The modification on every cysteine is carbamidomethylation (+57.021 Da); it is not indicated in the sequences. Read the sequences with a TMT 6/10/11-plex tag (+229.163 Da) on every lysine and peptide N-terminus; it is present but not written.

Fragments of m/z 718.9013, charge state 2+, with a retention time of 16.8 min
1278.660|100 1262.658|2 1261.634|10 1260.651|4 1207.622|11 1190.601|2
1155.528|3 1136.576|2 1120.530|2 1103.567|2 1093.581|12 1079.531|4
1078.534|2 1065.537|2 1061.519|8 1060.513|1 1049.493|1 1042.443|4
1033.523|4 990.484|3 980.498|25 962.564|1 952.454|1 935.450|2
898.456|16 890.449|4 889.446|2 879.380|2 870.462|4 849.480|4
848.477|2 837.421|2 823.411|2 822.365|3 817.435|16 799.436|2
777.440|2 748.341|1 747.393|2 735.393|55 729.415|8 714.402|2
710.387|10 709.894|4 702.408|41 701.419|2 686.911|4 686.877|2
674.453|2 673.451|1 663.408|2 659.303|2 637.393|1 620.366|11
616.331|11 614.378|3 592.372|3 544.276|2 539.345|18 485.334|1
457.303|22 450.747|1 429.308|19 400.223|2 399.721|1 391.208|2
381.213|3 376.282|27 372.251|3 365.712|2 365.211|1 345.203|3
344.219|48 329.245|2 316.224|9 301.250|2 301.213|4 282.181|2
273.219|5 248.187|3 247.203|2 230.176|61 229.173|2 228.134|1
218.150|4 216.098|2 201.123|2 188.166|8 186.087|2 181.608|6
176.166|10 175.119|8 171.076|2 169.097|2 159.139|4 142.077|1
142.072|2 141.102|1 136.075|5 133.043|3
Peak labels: 376.282 -> y1, 539.345 -> y2, 702.408 -> y3, 817.435 -> y4, 980.498 -> y5, 1093.581 -> y6, 344.219 -> b1, 457.303 -> b2, 620.366 -> b3, 735.393 -> b4, 898.456 -> b5, 1061.519 -> b6, 799.436 -> y4-H2O, 400.223 -> y4-H2O^2, 316.224 -> a1, 429.308 -> a2, 592.372 -> a3, 870.462 -> a5, 1033.523 -> a6, 709.894 -> precursor-H2O^2, 710.387 -> precursor-NH3^2, 136.075 -> immonium Y
Likeliest peptide: NIYDYYK, probability 95%
Modified residues: only the fixed ones | Calculated mass: 1435.7753 Da | Cleavages seen: 6 of 6 | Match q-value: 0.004 | Source protein: Transaldolase A (talA, P0A869) | Species: Escherichia coli | Observed mass: 1435.788 Da | Order not fixed by the main ion series: none
Apparently also in the isolation window: AAIEYAIANDR (2+), giving 175.119 -> y1, 372.251 -> b2, 485.334 -> b3, 614.378 -> b4, 777.440 -> b5, 848.477 -> b6

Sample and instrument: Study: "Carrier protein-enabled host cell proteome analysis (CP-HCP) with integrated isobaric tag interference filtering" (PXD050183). The sample analysed here came from Escherichia coli. The study tests how a high-abundance recombinant protein (BSA) interferes with quantification of E. coli host cell proteins in TMT-multiplexed carrier-proteome experiments. It compares MS2 and MS3 (SPS with real-time search) acquisition methods and introduces an interference detection channel to flag co-isolation and co-fragmentation. Experimental condition: strain: DH5-alpha; material: cell lysate digest; medium: LB broth. For digestion, trypsin was used. Instrument: Orbitrap Fusion; fragmentation: HCD.